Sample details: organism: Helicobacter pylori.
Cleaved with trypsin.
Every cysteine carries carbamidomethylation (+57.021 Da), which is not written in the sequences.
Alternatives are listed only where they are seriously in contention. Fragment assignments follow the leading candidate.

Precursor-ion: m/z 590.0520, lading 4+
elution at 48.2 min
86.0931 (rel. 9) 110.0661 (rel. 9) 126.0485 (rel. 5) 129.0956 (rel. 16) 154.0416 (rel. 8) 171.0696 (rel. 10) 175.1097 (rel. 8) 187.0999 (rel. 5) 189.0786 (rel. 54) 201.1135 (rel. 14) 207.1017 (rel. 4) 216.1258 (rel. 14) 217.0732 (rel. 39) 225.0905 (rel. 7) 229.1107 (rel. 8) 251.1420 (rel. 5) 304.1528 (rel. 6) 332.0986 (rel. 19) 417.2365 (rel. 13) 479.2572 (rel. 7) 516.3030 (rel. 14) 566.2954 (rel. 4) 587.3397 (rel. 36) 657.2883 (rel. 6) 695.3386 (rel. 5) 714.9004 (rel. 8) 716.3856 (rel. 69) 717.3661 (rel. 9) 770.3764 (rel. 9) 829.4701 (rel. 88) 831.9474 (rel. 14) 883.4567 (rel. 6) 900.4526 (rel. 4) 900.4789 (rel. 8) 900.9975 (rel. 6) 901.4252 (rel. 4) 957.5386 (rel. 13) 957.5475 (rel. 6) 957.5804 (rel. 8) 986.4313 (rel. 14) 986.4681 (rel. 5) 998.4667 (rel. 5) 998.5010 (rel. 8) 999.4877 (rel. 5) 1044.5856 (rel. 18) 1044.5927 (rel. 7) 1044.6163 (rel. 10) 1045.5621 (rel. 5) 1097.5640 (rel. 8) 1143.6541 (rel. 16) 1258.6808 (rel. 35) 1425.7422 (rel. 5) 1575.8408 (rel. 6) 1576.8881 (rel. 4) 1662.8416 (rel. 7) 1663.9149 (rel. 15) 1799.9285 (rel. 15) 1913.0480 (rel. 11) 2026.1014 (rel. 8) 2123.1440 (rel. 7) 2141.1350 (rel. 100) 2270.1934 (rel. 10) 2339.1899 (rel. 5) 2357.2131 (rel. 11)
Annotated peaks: 304.1528 is y(2) +ER | 417.2365 is y(3) +I | 516.3030 is y(4) +V | 587.3397 is y(5) +A | 716.3856 is y(6) +E | 829.4701 is y(7) +I | 957.5804 is y(8) +K | 1044.6163 is y(9) +S | 1143.6541 is y(10) +V | 1258.6808 is y(11) +D | 714.9004 is y(13)(2+) +GI | 1575.8408 is y(14) +F | 831.9474 is y(15)(2+) +S | 1799.9285 is y(16) +H | 900.4789 is y(16)(2+) | 1913.0480 is y(17) +I | 2026.1014 is y(18) +I | 2141.1350 is y(19) +D | 2270.1934 is y(20) +E | 695.3386 is b(6) | 986.4681 is b(9) +SFG | 2123.1440 is y(19)-H2O | 2357.2131 is precursor | 479.2572 is int DIIH | 86.0931 is imm L/I
Hits:
1. SEDIIHSFGIDVSKIEAVIER: 90%
2. SEDIIHSFGVDISKIEAVIER: 10%
More than one peptide fits the precursor and some of the fragments.
Modifications: none
Calculated monoisotopic mass: 2356.2274 Da
Precursor error: -20.6 ppm
Share of listed intensity explained: 57%
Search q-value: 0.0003
From protein: Neuraminyllactose-binding hemagglutinin (F7209_04340, A0ABD6HTK0)